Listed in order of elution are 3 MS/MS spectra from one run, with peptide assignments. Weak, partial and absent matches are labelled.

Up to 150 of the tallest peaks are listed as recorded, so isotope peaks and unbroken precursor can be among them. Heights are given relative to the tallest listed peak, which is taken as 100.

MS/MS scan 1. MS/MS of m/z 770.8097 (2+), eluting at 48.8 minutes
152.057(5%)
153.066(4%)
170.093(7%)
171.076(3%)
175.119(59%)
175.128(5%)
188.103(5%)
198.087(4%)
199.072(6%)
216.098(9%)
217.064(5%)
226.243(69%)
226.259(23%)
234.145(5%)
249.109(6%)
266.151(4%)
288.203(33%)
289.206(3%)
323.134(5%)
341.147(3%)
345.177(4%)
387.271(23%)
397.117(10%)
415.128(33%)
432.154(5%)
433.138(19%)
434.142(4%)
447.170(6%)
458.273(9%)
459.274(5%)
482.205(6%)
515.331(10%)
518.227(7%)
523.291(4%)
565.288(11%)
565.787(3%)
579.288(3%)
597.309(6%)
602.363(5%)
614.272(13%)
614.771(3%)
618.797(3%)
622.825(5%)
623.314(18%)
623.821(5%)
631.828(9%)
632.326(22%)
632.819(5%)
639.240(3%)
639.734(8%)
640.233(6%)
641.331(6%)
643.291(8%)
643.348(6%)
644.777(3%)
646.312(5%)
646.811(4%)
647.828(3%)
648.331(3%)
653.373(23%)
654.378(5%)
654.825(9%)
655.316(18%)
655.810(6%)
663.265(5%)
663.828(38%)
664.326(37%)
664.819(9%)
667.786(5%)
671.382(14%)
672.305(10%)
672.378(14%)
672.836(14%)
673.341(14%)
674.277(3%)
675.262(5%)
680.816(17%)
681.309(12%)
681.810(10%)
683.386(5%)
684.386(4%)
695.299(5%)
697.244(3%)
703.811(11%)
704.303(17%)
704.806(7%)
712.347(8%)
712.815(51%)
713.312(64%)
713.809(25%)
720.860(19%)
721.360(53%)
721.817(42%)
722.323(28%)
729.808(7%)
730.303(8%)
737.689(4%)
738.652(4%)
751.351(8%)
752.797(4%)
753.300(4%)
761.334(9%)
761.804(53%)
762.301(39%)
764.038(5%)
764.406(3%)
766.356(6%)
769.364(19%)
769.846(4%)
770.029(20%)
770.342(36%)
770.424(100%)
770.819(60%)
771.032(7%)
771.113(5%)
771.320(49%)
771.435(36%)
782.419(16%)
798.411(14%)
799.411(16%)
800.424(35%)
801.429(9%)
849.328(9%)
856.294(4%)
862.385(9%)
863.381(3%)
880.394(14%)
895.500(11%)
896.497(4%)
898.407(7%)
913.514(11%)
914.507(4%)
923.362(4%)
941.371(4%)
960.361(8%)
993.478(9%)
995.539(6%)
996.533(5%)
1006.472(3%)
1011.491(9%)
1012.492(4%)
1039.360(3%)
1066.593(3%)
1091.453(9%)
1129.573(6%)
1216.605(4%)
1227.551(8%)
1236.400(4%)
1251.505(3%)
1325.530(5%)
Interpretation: QSS[Phospho]M[Oxidation]LES[Phospho]SQVIR
Reliability: medium, 70%
Other possibilities: QSSM[Oxidation]LES[Phospho]S[Phospho]QVIR, very low, 20%; QSS[Phospho]M[Oxidation]LESS[Phospho]QVIR, very low, 5%
Ion assignments for the first candidate: 175.119 is y1; 761.804 is p-H2O(2+); 721.817 is p-H3PO4(2+); 762.301 is p-H2O(2+) 13C; 800.424 is y7-H3PO4; 288.203 is y2; 722.323 is p-H3PO4(2+) 13C; 387.271 is y3; 671.382 is y6-H3PO4; 880.394 is y7-H2O; 614.272 is y10-H3PO4(2+); 913.514 is y8-H3PO4; 515.331 is y4; 216.098 is b2; 801.429 is y7-H3PO4 13C; 993.478 is y8-H2O; 1011.491 is y8; 751.351 is y6-H2O; 1227.551 is y10-H3PO4; 898.407 is y7; 199.072 is b2-NH3; 663.265 is y10(2+); 188.103 is a2; 602.363 is y5; 1325.530 is y10; 432.154 is b4-H3PO4; 1012.492 is y8 13C; 198.087 is b2-H2O; 1236.400 is b10-NH3; 674.277 is b6-H3PO4; 614.771 is y10-H3PO4(2+) 13C; 289.206 is y2 13C

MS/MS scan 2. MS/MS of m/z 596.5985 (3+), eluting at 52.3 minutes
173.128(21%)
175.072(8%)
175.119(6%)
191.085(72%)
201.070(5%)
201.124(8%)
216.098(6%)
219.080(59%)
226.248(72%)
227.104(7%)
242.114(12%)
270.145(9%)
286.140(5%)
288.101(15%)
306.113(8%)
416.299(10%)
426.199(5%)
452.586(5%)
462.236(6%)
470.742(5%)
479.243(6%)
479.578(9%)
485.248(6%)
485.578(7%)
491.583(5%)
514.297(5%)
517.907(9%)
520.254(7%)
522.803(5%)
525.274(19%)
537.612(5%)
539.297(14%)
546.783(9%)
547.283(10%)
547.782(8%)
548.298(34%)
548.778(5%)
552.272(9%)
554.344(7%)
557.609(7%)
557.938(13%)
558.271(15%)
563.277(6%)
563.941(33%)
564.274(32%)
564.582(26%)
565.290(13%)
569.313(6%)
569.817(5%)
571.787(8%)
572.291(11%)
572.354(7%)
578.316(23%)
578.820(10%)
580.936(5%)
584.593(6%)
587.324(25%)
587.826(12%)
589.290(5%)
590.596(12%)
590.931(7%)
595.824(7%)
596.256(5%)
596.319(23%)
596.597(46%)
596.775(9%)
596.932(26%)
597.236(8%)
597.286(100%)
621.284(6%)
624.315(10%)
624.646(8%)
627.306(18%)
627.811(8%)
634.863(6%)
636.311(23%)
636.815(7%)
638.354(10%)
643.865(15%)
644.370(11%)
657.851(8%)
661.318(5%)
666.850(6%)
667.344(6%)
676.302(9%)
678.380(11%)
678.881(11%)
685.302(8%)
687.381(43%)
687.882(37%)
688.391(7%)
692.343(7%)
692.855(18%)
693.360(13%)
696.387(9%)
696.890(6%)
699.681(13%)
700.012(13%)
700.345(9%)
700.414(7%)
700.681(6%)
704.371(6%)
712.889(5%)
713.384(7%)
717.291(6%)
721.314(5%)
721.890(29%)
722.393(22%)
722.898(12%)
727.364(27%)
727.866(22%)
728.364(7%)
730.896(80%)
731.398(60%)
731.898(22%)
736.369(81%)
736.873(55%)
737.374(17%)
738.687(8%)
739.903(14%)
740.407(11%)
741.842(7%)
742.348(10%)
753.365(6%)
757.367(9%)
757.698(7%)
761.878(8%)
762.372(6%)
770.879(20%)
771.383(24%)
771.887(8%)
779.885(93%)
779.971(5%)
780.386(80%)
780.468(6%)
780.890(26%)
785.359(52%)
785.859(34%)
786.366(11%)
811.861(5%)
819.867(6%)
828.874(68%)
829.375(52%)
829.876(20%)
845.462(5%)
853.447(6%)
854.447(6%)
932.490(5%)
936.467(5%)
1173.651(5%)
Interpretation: MSSIES[Phospho]FKQS[Phospho]SLRK
Reliability: low, 50%
Other possibilities: MSSIES[Phospho]FKQSS[Phospho]LRK, low, 45%
Ion assignments for the first candidate: 779.885 is y13-H3PO4(2+); 736.369 is y12-H3PO4(2+); 780.386 is y13-H3PO4(2+) 13C; 191.085 is a2; 828.874 is y13(2+); 219.080 is b2; 736.873 is y12-H3PO4(2+) 13C; 785.359 is y12(2+); 829.375 is y13(2+) 13C; 596.597 is p(3+); 785.859 is y12(2+) 13C; 563.941 is p-H3PO4(3+); 564.274 is p-H3PO4(3+) 13C; 596.932 is p(3+) 13C; 780.890 is y13-H3PO4(2+) 13C2; 636.311 is y10-H3PO4(2+); 829.876 is y13(2+) 13C2; 692.855 is y11-H3PO4(2+); 737.374 is y12-H3PO4(2+) 13C2; 288.101 is b3-H2O; 693.360 is y11-H3PO4(2+) 13C; 590.596 is p-H2O(3+); 786.366 is y12(2+) 13C2; 572.291 is y9-H3PO4(2+) 13C; 416.299 is y3; 742.348 is y11(2+) 13C; 676.302 is y10-H2O(2+); 571.787 is y9-H3PO4(2+); 306.113 is b3; 685.302 is y10(2+); 590.931 is p-H2O(3+) 13C; 572.354 is y5-H3PO4; 636.815 is y10-H3PO4(2+) 13C; 700.414 is y6-H3PO4; 741.842 is y11(2+); 819.867 is y13-H2O(2+); 201.070 is b2-H2O

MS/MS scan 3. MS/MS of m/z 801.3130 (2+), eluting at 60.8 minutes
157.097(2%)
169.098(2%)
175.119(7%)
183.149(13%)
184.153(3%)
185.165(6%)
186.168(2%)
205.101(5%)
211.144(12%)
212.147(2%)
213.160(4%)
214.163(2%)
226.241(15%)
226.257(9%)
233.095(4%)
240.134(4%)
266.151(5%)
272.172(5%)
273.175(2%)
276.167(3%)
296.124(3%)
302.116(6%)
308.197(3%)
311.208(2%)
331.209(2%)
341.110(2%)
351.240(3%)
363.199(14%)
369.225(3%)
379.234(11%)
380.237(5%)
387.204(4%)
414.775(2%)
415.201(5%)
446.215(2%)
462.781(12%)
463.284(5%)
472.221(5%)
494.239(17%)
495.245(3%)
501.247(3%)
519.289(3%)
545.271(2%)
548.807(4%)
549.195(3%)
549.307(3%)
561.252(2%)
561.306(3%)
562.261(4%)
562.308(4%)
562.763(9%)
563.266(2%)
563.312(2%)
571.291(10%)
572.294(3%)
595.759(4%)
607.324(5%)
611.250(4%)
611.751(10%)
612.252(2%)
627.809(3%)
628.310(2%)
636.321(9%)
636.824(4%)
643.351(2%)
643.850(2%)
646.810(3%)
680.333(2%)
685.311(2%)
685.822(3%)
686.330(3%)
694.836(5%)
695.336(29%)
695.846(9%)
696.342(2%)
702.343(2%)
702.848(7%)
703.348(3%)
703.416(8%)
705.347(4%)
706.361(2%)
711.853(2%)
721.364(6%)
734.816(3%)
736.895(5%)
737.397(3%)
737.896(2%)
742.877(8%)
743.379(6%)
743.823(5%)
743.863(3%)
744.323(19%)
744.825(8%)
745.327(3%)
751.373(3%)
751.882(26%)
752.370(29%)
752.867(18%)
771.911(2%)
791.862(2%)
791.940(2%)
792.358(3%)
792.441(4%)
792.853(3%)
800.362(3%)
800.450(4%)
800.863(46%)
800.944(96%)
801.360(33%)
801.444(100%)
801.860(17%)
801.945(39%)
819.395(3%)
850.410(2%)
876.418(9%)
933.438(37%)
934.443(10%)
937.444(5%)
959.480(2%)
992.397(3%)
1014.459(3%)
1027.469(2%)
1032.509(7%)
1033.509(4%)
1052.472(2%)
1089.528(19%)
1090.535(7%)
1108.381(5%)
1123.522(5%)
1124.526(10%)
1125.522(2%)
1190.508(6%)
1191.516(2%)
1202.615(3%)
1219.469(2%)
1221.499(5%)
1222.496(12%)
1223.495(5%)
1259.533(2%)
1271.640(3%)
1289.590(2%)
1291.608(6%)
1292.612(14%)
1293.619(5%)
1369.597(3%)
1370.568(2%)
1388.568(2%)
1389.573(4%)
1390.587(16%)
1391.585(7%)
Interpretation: [Gln->pyro-Glu]-QPSSS[Phospho]DSENIMSTR
Reliability: medium, 80%
Other possibilities: [Gln->pyro-Glu]-QPSS[Phospho]SDSENIMSTR, very low, 10%
Ion assignments for the first candidate: 494.239 is y4; 363.199 is y3; 175.119 is y1; 721.364 is y6; 937.444 is y8; 1108.381 is b10; 607.324 is y5; 276.167 is y2; 495.245 is y4 13C; 296.124 is b3; 850.410 is y7; 1052.472 is y9; 1219.469 is y10; 561.252 is y10-H3PO4(2+)

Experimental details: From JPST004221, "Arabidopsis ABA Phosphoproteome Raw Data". Organism: Arabidopsis thaliana. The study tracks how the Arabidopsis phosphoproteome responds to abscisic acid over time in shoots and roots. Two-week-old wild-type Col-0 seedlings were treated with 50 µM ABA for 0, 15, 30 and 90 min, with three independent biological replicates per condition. Experimental condition: strain: Col-0; genotype: wild type; material: root; treatment: abscisic acid (ABA); dose: 50 µM; time: 0 min; extract: phosphopeptide enrichment (HAMMOC). Digestion: trypsin. Run on Q Exactive, fragmented with HCD.